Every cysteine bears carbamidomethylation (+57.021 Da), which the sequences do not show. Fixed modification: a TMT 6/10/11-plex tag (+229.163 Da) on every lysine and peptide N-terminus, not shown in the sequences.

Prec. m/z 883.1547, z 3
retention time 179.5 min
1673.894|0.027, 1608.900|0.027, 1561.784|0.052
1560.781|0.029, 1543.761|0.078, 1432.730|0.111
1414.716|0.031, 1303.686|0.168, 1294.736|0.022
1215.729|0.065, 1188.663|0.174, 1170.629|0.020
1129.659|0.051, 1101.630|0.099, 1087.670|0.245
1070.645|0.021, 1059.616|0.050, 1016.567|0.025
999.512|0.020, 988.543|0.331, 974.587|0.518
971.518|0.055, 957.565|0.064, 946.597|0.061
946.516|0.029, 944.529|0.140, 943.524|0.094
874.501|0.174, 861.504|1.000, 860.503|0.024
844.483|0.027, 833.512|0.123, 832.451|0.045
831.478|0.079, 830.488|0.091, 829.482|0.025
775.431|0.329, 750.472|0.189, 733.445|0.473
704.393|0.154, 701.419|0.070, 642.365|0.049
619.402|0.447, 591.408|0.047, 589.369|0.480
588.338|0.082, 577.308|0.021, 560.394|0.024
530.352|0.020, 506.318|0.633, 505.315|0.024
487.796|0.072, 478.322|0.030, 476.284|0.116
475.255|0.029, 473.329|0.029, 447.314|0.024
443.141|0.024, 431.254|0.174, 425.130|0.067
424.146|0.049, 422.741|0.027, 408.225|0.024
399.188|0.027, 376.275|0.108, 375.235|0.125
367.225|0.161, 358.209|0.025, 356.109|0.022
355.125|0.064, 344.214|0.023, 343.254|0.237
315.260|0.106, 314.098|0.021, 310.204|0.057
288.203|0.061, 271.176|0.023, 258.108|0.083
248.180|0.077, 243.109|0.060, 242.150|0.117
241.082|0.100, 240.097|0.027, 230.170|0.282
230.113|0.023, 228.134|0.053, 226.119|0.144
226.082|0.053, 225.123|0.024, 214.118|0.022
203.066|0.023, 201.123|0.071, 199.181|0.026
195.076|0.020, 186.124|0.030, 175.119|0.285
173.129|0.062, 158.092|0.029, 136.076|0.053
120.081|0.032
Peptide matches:
1) IYLNQLLQEDSLNVADLTSLR - 99%
Modifications: only the fixed ones
Calculated monoisotopic mass: 2646.4431 Da
Precursor mass error: -0.3 ppm
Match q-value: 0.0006
Species: Homo sapiens
Specificity: one end was not made by the enzyme
Order not fixed by the main ion series: none
Marked peaks: [(136.076, "immonium Y"), (158.092, "y1-NH3+"), (173.129, "internal SL-CO"), (175.119, "y1+"), (186.124, "internal NV-CO"), (201.123, "internal SL"), (203.066, "internal DS"), (214.118, "internal NV"), (228.134, "internal LN"), (230.113, "internal QE-CO"), (230.170, "tag ion"), (240.097, "internal QE-H2O"), (242.150, "internal QL"), (243.109, "internal NQ"), (258.108, "internal QE"), (271.176, "y2-NH3+"), (288.203, "y2+"), (315.260, "a1+"), (343.254, "b1+"), (358.209, "y3-NH3+"), (375.235, "y3+"), (476.284, "y4+"), (478.322, "a2+"), (506.318, "b2+"), (589.369, "y5+"), (591.408, "a3+"), (619.402, "b3+"), (704.393, "y6+"), (733.445, "b4+"), (775.431, "y7+"), (833.512, "a5+"), (844.483, "b5-NH3+"), (861.504, "b5+"), (874.501, "y8+"), (946.597, "a6+"), (957.565, "b6-NH3+"), (971.518, "y9-NH3+"), (974.587, "b6+"), (988.543, "y9+"), (1070.645, "b7-NH3+"), (1087.670, "b7+"), (1101.630, "y10+"), (1188.663, "y11+"), (1215.729, "b8+"), (1303.686, "y12+"), (1414.716, "y13-H2O+"), (1432.730, "y13+"), (1543.761, "y14-NH3+"), (1560.781, "y14+"), (1561.784, "y14+ M+1")]

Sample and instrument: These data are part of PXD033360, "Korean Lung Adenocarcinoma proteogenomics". Material from Homo sapiens was analysed. Sample details: material: lung tissue; clinical group: never-smoker lung adenocarcinoma without EGFR or ALK alteration; extract: tryptic peptides, high-pH reversed-phase fraction, global proteome; fraction: 4. Peptides were produced with trypsin as the protease. How were the spectra acquired? On Q Exactive, using HCD.